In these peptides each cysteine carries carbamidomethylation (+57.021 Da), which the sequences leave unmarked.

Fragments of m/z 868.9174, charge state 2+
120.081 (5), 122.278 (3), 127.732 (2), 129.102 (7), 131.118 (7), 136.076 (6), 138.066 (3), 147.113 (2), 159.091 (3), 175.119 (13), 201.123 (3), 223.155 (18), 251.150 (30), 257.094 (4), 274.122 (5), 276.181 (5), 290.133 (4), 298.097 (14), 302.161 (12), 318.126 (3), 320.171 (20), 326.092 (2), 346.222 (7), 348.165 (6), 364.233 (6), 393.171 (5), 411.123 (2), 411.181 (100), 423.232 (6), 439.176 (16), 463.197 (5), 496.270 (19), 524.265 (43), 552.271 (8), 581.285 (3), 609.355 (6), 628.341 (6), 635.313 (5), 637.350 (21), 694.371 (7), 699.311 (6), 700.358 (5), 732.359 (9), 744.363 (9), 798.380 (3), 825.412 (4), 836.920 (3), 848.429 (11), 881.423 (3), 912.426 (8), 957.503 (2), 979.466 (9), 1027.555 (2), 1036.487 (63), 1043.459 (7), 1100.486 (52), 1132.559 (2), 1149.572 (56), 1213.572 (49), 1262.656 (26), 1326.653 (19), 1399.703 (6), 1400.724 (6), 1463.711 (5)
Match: LCHLLGMNVM[+15.9949]EFTR
Posterior probability: 99%
Chemical formula: C74H121N21O21S3
Monoisotopic mass: 1735.8208 Da
Error: -0.3 ppm
Matched intensity: 80%
Backbone bonds with an ion: 11 of 13
From protein: Myosin-10 (Myh10, Q61879)
Protein positions: 381-394
Species: Mus musculus
Residues the ladder does not order: L1-C2, F12-T13
Annotation: 120.08 F immonium, 175.12 y1, 223.16 internal-HL-CO, 251.15 internal-HL, 274.12 b2, 298.10 internal-CH, 364.23 internal-HLL, 393.17 b3-H2O, 411.18 b3, 423.23 y3, 496.27 a4, 524.27 b4, 552.27 y4, 609.36 a5, 635.31 y5-CH4SO, 637.35 b5, 694.37 b6, 699.31 y5, 700.36 y12-CH4SO^2, 732.36 y12^2, 798.38 y6, 825.41 b7, 836.92 precursor-CH4SO^2, 848.43 y7-CH4SO, 912.43 y7, 979.47 y8-CH4SO, 1036.49 y9-CH4SO, 1043.46 y8, 1100.49 y9, 1149.57 y10-CH4SO, 1213.57 y10, 1262.66 y11-CH4SO, 1326.65 y11, 1463.71 y12

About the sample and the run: Species: Mus musculus. Sample details: material: whole brain lysate immunoprecipitate; treatment: control IgG IP; extract: gel plug in-gel tryptic digest. Digested with trypsin. Run on Q Exactive Plus, fragmented with HCD.